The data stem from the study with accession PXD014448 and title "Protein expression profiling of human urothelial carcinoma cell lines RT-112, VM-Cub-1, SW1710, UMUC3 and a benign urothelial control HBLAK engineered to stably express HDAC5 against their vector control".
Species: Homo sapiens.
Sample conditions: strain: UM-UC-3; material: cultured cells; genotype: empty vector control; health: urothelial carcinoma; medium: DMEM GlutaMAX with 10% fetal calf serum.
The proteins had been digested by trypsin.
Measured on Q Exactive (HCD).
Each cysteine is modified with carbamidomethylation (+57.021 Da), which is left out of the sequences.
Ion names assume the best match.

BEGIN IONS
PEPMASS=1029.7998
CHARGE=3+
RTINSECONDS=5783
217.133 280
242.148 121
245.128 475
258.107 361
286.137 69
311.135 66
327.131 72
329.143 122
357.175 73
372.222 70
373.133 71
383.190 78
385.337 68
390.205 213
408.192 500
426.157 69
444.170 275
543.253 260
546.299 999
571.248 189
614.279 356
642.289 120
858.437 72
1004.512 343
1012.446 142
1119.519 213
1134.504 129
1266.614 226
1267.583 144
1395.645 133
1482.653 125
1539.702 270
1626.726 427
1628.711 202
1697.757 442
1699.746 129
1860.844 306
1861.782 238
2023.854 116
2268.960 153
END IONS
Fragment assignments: no ion series assigned
Top candidate: none found
Neutral mass: 3086.378 Da